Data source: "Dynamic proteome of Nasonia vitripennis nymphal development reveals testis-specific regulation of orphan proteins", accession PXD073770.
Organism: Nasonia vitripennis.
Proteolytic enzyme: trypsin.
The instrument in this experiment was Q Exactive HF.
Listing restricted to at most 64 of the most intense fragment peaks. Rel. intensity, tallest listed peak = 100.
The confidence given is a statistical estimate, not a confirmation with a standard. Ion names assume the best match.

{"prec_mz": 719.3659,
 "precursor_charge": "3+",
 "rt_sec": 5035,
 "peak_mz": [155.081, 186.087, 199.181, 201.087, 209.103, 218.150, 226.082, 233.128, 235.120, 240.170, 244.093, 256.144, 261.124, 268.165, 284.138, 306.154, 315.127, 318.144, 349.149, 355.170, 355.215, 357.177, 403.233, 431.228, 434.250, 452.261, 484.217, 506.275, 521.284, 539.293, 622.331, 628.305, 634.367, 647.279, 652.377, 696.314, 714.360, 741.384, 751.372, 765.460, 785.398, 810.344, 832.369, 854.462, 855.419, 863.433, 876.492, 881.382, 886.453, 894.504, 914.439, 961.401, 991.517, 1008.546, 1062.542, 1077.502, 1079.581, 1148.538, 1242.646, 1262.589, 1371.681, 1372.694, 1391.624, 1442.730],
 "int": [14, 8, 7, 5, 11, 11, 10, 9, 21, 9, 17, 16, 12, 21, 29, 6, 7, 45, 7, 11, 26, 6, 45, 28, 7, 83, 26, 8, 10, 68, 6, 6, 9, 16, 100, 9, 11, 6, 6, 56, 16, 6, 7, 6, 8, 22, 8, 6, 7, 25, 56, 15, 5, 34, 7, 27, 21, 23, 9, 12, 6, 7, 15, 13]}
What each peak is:
ion	m/z
int(PG)	155.081
int(AN)	186.087
int(AE)	201.087
int(HA)	209.103
y2	218.150
int(NE-H2O)	226.082
a2	233.128
int(PH)	235.120
int(NE)	244.093
int(PW-CO)	256.144
b2	261.124
int(PGI)	268.165
int(PW)	284.138
int(PHA)	306.154
int(ANE)	315.127
b3	318.144
int(YAN)	349.149
int(NEL)	357.177
a4	403.233
b4	431.228
y4-H2O	434.250
y4	452.261
int(PWAE)	484.217
y5-H2O	521.284
y5	539.293
int(PGIPWA)	622.331
y6-H2O	634.367
int(PWAEY)	647.279
y6	652.377
b6	714.360
y7	765.460
b7	785.398
y15++	863.433
y8-H2O	876.492
y8	894.504
b8	914.439
y9-NH3	991.517
y9	1008.546
b9	1077.502
y10	1079.581
b10	1148.538
y11	1242.646
b11	1262.589
y12	1371.681
y12 13C	1372.694
b12	1391.624
y13	1442.730
First choice: YPGIPWAEYANELLSPHAK, strong; PYGIPWAEYANELLSPHAK, very weak
Cleavages seen: 14 of 18
Source protein: Membrane metallo-endopeptidase-like 1 (A0A7M7H6E2)
Protein's organism: Nasonia vitripennis
Observed mass: 2155.076 Da